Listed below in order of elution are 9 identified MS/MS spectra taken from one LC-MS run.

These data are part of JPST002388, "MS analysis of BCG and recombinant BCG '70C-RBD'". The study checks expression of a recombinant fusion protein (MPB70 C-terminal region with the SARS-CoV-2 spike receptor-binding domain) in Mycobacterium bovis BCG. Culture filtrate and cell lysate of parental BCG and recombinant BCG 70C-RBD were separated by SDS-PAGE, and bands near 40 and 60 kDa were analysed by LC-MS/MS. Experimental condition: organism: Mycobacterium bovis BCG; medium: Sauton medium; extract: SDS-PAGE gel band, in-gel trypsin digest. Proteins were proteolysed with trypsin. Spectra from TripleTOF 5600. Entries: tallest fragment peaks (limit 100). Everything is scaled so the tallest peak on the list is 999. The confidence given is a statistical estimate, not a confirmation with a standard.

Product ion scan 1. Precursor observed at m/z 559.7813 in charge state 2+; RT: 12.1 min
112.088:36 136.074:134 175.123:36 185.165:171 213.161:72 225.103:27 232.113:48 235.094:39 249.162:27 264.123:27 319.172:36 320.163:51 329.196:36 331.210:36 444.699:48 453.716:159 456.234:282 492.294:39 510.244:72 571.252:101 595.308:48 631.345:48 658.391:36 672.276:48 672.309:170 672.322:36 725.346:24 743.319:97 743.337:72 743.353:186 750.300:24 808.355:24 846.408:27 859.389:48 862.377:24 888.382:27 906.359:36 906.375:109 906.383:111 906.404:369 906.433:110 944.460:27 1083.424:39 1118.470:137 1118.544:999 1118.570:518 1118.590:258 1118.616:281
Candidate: VLYATDHSGR
Conf.: almost certain, 99%
Monoisotopic mass: 1117.5516 Da | Matched intensity: 43% | Backbone bonds with an ion: 8 of 9 | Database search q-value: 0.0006
What each peak is: precursor = 1118.570; y8 = 906.404; y4 = 456.234; a2 = 185.165; y6 = 672.309; y8²⁺ = 453.716; immonium Y = 136.074; y5 = 571.252; b2 = 213.161; y9²⁺ = 510.244; y7 = 743.337; y8-H2O²⁺ = 444.699; immonium R-NH3 = 112.088; y1 = 175.123; y3 = 319.172; y8-H2O = 888.382; b9 = 944.460; y7-H2O = 725.346

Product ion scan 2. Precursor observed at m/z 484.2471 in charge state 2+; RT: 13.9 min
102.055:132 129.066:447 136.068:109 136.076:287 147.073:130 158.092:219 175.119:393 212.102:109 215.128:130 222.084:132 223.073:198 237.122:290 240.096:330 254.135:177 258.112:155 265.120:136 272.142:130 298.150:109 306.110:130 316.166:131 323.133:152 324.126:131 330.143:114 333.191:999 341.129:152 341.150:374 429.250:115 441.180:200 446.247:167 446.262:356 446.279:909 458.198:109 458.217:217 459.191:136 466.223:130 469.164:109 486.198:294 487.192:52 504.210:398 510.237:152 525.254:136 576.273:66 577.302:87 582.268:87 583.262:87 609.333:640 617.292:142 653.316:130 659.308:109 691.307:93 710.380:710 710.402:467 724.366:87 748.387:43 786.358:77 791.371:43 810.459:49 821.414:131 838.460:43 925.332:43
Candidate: EQTYLGTR
Conf.: almost certain, 99%
Monoisotopic mass: 966.4771 Da | Matched intensity: 54% | Backbone bonds with an ion: 6 of 7 | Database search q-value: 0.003
What each peak is: y3 = 333.191; y4 = 446.279; y6 = 710.380; y5 = 609.333; b4-H2O = 504.210; y1 = 175.119; b3-H2O = 341.150; b2-H2O = 240.096; internal TY-CO = 237.122; immonium Y = 136.076; y1-NH3 = 158.092; b2 = 258.112; b5-H2O = 617.292; internal TY = 265.120; a1 = 102.055; y3-NH3 = 316.166; y7-NH3 = 821.414; y4-NH3²⁺ = 215.128; y4-NH3 = 429.250; y7 = 838.460

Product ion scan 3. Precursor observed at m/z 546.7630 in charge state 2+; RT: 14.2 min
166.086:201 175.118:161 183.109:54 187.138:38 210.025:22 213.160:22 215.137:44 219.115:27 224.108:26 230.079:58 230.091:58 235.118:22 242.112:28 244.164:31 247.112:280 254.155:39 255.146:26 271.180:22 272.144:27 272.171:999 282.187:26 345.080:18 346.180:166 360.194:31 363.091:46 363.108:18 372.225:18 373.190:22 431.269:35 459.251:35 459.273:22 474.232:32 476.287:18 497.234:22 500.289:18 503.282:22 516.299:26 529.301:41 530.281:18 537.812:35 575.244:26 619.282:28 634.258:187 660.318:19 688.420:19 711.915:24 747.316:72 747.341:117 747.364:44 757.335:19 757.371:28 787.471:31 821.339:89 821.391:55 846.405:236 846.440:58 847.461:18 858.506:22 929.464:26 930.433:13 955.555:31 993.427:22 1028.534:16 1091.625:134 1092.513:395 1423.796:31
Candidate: VM[Oxidation]VIC[Carbamidomethyl]SDPR
Conf.: almost certain, 99%
Monoisotopic mass: 1091.5104 Da | Matched intensity: 67% | Backbone bonds with an ion: 7 of 8 | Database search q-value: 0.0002
What each peak is: y2 = 272.171; precursor = 1092.513; b2 = 247.112; y7 = 846.405; y5 = 634.258; b3 = 346.180; y1 = 175.118; y6 = 747.341; b7 = 821.339; b2-CH4SO = 183.109; internal C[Carbamidomethyl]SD = 363.091; y2-H2O = 254.155; a4 = 431.269; y4 = 474.232; internal M[Oxidation]VI = 360.194; b5 = 619.282; a2 = 219.115; y2-NH3 = 255.146; internal VIC[Carbamidomethyl] = 373.190; internal VI = 213.160; b4 = 459.273; y8²⁺ = 497.234; y8 = 993.427; internal C[Carbamidomethyl]SD-H2O = 345.080

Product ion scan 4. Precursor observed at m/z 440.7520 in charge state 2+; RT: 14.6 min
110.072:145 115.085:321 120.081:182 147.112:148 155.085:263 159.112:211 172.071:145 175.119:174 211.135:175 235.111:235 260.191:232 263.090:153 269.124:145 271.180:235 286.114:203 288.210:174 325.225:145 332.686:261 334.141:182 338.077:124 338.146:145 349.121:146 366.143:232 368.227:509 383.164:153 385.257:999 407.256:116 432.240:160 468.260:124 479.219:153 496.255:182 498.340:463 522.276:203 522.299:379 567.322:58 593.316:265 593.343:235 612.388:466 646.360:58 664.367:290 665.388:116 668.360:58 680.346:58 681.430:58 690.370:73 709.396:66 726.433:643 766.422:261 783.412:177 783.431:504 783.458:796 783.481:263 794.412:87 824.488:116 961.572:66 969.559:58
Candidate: PGNNLPLR
Conf.: highly likely, 90%
Monoisotopic mass: 879.4926 Da | Matched intensity: 54% | Backbone bonds with an ion: 7 of 7
What each peak is: y3 = 385.257; y7 = 783.458; y6 = 726.433; y3-NH3 = 368.227; y5 = 612.388; y4 = 498.340; b6 = 593.316; b2 = 155.085; y7-NH3 = 766.422; y2-NH3 = 271.180; b4-NH3 = 366.143; internal GNN = 286.114; b5 = 496.255; y2 = 288.210; y1 = 175.119; precursor-NH3²⁺ = 432.240; b4 = 383.164; b5-NH3 = 479.219; internal GN = 172.071; b3 = 269.124; a5 = 468.260; y6-NH3 = 709.396

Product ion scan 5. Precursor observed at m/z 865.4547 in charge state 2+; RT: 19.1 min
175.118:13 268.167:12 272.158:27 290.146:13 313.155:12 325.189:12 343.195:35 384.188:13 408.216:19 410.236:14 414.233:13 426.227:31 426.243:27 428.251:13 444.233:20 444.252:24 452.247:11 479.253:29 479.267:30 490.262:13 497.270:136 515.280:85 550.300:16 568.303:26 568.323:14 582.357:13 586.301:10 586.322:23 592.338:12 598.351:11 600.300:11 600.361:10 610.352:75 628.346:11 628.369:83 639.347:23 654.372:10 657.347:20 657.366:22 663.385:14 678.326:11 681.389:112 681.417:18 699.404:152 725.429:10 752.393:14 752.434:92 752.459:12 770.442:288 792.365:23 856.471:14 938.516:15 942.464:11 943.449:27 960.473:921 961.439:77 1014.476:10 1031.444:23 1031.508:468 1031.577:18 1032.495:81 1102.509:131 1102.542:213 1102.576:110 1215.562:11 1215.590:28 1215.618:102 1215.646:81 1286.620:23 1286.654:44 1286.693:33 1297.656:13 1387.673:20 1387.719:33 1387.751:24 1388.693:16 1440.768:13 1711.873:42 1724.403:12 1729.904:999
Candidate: SALATALAAPANSTSIDR
Conf.: almost certain, 99%
Monoisotopic mass: 1728.9006 Da | Matched intensity: 78% | Backbone bonds with an ion: 12 of 17 | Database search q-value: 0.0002
What each peak is: precursor = 1729.904; y9 = 960.473; y10 = 1031.508; b9 = 770.442; y11 = 1102.542; b8 = 699.404; b6-H2O = 497.270; b8-H2O = 681.389; b9-H2O = 752.434; b6 = 515.280; b7 = 628.369; y10 iso1 = 1032.495; y12 = 1215.646; b7-H2O = 610.352; y13 = 1286.654; b4 = 343.195; y14 = 1387.719; b5-H2O = 426.227; b3 = 272.158; y9-NH3 = 943.449; b5 = 444.252; y7 = 792.365; b11 = 938.516; y1 = 175.118; y4 = 490.262; b16 = 1440.768; y2 = 290.146; b4-H2O = 325.189; y6 = 678.326; y9-H2O = 942.464; a7 = 600.361; y10-NH3 = 1014.476

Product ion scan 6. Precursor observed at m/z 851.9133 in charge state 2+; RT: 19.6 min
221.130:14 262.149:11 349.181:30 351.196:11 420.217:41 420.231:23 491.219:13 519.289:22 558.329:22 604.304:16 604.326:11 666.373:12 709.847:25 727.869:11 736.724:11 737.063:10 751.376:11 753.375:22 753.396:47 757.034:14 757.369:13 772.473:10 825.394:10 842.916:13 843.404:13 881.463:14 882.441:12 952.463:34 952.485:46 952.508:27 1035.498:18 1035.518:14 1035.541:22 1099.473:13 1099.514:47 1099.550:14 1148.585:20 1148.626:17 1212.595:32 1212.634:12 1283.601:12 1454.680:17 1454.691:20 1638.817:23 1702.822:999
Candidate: TFGGQLM[Oxidation]AQSFVASSR
Conf.: almost certain, 99%
Monoisotopic mass: 1701.8145 Da | Matched intensity: 78% | Backbone bonds with an ion: 11 of 15 | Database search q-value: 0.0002
What each peak is: precursor = 1702.822; y7 = 753.396; y10 = 1099.514; y9 = 952.485; y4 = 420.217; y11 = 1212.595; y3 = 349.181; y5 = 519.289; y11-CH4SO = 1148.585; y14 = 1454.691; b6 = 604.304; a2 = 221.130; y10-CH4SO = 1035.518; y8 = 881.463; b5 = 491.219; precursor-H2O²⁺ = 842.916; precursor-NH3²⁺ = 843.404; b12 = 1283.601; y6 = 666.373; y14²⁺ = 727.869; y2 = 262.149

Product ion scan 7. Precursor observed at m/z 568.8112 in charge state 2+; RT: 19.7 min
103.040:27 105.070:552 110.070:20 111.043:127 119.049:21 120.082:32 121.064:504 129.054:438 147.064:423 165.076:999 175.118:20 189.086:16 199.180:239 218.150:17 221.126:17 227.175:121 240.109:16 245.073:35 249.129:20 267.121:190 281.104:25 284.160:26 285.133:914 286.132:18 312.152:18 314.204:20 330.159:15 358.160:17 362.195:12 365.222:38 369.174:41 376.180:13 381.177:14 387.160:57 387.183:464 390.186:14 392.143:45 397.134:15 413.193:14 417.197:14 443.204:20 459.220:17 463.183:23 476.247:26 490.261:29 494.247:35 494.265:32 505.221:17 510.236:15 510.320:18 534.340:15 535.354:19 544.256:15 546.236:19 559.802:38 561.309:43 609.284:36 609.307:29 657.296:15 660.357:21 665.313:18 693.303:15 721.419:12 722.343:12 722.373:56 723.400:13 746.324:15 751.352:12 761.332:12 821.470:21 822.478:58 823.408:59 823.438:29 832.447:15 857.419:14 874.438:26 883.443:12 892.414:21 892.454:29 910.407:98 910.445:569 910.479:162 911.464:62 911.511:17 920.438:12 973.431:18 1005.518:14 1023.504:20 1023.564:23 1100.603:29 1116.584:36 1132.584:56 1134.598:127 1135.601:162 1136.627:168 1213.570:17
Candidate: LISTIDEFAK
Conf.: almost certain, 99%
Monoisotopic mass: 1135.6125 Da | Matched intensity: 19% | Backbone bonds with an ion: 8 of 9 | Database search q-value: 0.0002
What each peak is: y8 = 910.445; a2 = 199.180; precursor = 1136.627; b2 = 227.175; y7 = 823.408; y6 = 722.373; precursor-H2O²⁺ = 559.802; y3 = 365.222; y5 = 609.284; immonium F = 120.082; y4 = 494.265; y8-H2O = 892.454; y4-H2O = 476.247; y9 = 1023.564; b3 = 314.204; b5-H2O = 510.320; y2 = 218.150; y9-H2O = 1005.518

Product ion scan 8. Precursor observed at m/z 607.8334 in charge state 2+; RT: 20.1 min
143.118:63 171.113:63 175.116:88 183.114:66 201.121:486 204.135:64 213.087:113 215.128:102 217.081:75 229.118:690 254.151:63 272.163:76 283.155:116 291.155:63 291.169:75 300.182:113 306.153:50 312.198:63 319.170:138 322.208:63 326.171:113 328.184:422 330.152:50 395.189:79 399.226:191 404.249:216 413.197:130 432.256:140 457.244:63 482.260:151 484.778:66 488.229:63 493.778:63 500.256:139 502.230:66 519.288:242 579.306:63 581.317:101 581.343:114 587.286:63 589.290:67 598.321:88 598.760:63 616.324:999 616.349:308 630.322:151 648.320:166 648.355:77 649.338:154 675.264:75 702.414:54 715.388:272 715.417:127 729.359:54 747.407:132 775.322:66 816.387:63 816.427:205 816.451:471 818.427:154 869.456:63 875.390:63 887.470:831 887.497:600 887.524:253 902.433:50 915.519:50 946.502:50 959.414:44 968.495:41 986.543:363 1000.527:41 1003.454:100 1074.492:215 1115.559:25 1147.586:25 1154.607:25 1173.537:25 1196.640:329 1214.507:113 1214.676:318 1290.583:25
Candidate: DLVATVPDLSGK
Conf.: almost certain, 99%
Monoisotopic mass: 1213.6554 Da | Matched intensity: 54% | Backbone bonds with an ion: 9 of 11 | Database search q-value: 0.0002
What each peak is: y6 = 616.324; y9 = 887.470; b2 = 229.118; a2 = 201.121; y8 = 816.451; b3 = 328.184; y10 = 986.543; y7 = 715.388; y5 = 519.288; y4 = 404.249; b4 = 399.226; b5-H2O = 482.260; b5 = 500.256; internal TVPD = 413.197; internal PD = 213.087; a3 = 300.182; internal PDL = 326.171; b6-H2O = 581.317; y6-H2O = 598.321; internal VAT = 272.163; y3 = 291.169; y10-H2O²⁺ = 484.778; y2 = 204.135; internal VA-CO = 143.118; internal VA = 171.113; internal VAT-H2O = 254.151; y10²⁺ = 493.778; y9-H2O = 869.456

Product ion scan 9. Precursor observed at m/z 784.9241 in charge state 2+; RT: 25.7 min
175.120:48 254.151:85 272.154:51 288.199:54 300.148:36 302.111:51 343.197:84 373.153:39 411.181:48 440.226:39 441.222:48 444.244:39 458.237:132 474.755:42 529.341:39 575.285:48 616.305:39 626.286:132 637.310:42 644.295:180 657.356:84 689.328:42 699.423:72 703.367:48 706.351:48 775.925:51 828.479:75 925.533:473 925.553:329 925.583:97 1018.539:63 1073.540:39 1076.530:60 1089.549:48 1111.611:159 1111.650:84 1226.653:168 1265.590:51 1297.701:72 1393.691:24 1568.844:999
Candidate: ATVADWPEGLAAVLR
Conf.: almost certain, 99%
Monoisotopic mass: 1567.8358 Da | Matched intensity: 67% | Backbone bonds with an ion: 9 of 14 | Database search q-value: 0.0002
What each peak is: precursor = 1568.844; y9 = 925.553; b6 = 644.295; y11 = 1226.653; y10 = 1111.611; b5 = 458.237; b6-H2O = 626.286; b3-H2O = 254.151; b4 = 343.197; y8 = 828.479; y7 = 699.423; y12 = 1297.701; y2 = 288.199; b3 = 272.154; precursor-H2O²⁺ = 775.925; internal DW = 302.111; y1 = 175.120; b5-H2O = 440.226; internal ADW = 373.153; y5 = 529.341; a6 = 616.305; internal EGL = 300.148